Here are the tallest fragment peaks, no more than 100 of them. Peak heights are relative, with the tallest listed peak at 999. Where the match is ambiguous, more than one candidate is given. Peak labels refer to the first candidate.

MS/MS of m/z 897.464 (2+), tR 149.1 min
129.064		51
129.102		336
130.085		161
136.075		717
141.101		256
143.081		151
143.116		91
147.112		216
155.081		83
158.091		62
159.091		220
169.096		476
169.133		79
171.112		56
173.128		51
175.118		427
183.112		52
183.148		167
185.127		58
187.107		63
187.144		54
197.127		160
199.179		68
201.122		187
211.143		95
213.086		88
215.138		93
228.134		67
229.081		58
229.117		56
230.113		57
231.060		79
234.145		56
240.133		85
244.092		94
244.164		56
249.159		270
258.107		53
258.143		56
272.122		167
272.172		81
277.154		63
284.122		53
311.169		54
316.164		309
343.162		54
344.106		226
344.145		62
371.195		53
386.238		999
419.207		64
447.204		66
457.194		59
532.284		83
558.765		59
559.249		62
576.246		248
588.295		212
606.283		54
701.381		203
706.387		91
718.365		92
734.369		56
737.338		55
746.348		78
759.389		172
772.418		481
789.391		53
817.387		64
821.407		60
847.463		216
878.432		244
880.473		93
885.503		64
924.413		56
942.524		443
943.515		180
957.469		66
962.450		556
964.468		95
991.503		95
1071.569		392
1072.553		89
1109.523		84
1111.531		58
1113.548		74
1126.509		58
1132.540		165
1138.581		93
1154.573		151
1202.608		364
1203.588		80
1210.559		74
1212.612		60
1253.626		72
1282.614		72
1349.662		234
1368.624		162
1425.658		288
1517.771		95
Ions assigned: 147.112 y1 +K, 386.238 y4 +PAA, 588.295 y6 +SD, 701.381 y7 +L, 772.418 y8 +A, 885.503 y9 +I, 942.524 y10 +G, 1071.569 y11 +E, 1202.608 y12 +M, 1349.662 y13 +F, 1517.771 y15 +PA, 759.389 y15 2+, 277.154 b2 +LY, 129.102 y1-H2O, 130.085 y1-NH3, 201.122 y2-NH3, 249.159 a2, 240.133 internal-PAA, 284.122 internal-DPA, 316.164 internal-PAF, 447.204 internal-PAFM, 576.246 internal-PAFME, 136.075 Y immonium
Likeliest peptide: LYPAFMEGIALSDPAAK
Certainty: 99%
Molecular formula: C83H128N18O24S
Theoretical neutral mass: 1792.9070 Da
Share of listed intensity explained: 43%
Bond coverage: 11 of 16
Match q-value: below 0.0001
Species: Mus musculus
Precursor neutral mass: 1792.913 Da
Order taken from the database: L1-Y2, P3-A4, S12-D13, P14-A16
Apparently also in the isolation window: AAEVGDDFLGDFVVGER (2+, m/z 898.43): 143.081 b2, 175.118 y1, 272.122 b3, 706.387 y6, 878.432 y8, 1138.581 y10, 1425.658 y13

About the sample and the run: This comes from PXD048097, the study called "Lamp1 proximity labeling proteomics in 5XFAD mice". Source organism: Mus musculus. Cleavage enzyme: trypsin. MS instrument: Q Exactive | fragmentation: HCD.